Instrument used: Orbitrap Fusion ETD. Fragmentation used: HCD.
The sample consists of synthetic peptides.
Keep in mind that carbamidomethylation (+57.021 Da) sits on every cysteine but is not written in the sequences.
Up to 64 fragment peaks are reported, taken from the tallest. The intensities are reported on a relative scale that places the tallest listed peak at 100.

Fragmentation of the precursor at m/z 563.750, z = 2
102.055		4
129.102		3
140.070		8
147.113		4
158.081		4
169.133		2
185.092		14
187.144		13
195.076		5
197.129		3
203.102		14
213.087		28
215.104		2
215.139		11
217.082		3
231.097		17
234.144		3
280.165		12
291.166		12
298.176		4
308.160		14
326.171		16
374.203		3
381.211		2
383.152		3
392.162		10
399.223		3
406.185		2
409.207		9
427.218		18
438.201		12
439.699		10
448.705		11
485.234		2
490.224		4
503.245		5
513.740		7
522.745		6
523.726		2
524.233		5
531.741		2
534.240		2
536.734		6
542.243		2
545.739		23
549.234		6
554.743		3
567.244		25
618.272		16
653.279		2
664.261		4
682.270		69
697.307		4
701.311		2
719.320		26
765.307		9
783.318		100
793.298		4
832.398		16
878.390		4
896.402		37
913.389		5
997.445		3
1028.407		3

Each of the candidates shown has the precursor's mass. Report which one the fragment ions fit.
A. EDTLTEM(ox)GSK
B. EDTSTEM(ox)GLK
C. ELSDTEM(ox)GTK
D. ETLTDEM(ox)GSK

(D)

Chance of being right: 99%
Fragment assignments:
a1: 102.055
y1-H2O: 129.102
y1: 147.113
int TL-CO: 187.144
int TL-H2O: 197.129
a2: 203.102
b2-H2O: 213.087
int TL: 215.139
int TD: 217.082
b2: 231.097
y2: 234.144
y3: 291.166
b3-H2O: 326.171
y4-CH4SO: 374.203
y7 2+: 392.162
b4-H2O: 427.218
y4: 438.201
y8-H2O 2+: 439.699
y8 2+: 448.705
y9-H2O 2+: 490.224
y5-CH4SO: 503.245
b5-H2O: 542.243
y5-H2O: 549.234
prec-H2O 2+: 554.743
y5: 567.244
y6-CH4SO: 618.272
y6-H2O: 664.261
y6: 682.270
y7-CH4SO: 719.320
y7-H2O: 765.307
y7: 783.318
y8-CH4SO: 832.398
y8-H2O: 878.390
y8: 896.402
y9: 997.445